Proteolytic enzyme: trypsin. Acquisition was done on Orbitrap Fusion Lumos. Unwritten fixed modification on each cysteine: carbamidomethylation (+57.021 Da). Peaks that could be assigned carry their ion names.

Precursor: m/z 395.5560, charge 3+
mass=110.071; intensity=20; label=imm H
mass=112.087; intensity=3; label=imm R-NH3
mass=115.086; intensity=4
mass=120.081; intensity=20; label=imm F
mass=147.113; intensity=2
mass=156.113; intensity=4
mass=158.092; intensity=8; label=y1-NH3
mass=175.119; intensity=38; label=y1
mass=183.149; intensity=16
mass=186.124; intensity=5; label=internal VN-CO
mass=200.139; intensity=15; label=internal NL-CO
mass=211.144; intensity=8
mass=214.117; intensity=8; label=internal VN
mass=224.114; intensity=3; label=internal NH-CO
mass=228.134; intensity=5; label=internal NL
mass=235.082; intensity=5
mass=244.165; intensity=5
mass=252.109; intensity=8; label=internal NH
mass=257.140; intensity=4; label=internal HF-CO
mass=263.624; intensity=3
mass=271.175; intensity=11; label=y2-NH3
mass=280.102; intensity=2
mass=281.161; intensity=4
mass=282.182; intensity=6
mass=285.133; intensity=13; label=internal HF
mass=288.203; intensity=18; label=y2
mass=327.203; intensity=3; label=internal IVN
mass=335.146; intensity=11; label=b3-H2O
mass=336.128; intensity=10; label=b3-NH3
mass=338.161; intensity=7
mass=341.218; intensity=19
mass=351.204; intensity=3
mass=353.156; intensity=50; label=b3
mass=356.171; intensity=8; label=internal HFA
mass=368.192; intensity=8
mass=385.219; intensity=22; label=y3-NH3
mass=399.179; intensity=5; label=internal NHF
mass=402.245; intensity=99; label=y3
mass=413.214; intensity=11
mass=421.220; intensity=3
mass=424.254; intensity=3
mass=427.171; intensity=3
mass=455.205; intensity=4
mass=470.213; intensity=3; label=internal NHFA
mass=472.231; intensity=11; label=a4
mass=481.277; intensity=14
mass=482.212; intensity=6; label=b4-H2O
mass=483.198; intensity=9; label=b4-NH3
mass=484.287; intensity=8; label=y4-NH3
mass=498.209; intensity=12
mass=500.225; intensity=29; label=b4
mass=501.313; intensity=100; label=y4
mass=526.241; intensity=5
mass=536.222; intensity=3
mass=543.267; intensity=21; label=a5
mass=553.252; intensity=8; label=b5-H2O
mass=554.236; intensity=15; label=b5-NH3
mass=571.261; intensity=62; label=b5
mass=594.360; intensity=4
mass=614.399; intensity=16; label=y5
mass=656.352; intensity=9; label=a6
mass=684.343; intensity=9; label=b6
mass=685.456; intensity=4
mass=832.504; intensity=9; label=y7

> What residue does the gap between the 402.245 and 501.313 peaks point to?
A gap of 99.068 fits valine (V), residue mass 99.068.

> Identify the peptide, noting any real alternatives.
TNHFAIVNLR
Posterior probability: 99%

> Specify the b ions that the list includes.
b3, b4, b5 and b6.